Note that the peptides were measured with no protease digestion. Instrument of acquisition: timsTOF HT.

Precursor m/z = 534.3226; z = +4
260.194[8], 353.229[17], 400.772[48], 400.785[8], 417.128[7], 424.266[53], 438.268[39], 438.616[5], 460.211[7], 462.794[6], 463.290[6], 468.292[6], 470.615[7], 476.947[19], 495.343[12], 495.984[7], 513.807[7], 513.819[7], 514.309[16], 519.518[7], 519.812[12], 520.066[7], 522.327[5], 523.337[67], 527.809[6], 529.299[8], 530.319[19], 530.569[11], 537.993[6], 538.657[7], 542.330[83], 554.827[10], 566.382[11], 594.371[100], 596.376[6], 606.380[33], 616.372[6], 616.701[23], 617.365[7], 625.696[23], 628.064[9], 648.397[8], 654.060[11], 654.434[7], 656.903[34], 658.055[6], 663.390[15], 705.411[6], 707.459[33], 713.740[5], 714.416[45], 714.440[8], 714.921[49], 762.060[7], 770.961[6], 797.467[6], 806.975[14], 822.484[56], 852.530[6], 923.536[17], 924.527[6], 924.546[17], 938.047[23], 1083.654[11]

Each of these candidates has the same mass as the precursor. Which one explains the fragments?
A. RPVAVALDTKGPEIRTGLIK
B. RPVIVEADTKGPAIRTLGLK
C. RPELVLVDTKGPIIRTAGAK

(A)

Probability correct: 99%
Marked peaks:
- y2, 260.194
- b3, 353.229
- y7++, 400.772
- b4, 424.266
- y12+++, 438.268
- a5, 495.343
- y9++, 513.819
- y14+++, 514.309
- b5, 523.337
- y15+++, 537.993
- y10++, 542.330
- b11++, 554.827
- a6, 566.382
- b6, 594.371
- y11++, 606.380
- b18+++, 625.696
- y12-NH3++, 648.397
- y12++, 656.903
- b19+++, 663.390
- y13-H2O++, 705.411
- b7, 707.459
- y13++, 714.416
- y13++ isotope, 714.921
- y14++, 770.961
- y15-H2O++, 797.467
- b8, 822.484
- b9, 923.536
- b9 isotope, 924.546
- b18++, 938.047
- y10, 1083.654